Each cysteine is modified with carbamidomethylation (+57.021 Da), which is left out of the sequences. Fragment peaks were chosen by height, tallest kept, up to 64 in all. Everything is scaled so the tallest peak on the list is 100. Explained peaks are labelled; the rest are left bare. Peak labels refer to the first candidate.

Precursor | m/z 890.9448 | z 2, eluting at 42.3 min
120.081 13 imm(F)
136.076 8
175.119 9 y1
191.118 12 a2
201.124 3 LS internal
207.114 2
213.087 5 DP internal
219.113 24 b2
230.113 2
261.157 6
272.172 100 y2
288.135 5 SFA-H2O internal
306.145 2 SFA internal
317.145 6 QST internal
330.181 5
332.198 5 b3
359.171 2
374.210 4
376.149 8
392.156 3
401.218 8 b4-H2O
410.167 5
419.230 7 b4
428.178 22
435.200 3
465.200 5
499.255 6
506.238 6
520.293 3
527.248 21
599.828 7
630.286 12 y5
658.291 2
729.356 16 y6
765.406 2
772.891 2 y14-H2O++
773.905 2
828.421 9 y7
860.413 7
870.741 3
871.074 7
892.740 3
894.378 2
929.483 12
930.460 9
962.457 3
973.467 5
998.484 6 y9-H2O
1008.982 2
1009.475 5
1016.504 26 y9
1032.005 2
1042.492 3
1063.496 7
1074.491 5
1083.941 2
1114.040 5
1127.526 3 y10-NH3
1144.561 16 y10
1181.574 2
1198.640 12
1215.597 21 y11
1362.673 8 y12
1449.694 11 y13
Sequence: AFLSFAQSTVVQDDPR (99%)
Modifications: none; Elemental formula: C79H121N21O26; Backbone bonds with an ion: 11 of 15; Taxon: Homo sapiens; Observed mass: 1779.875 Da

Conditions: Biological source: Homo sapiens. Fragmentation type: HCD.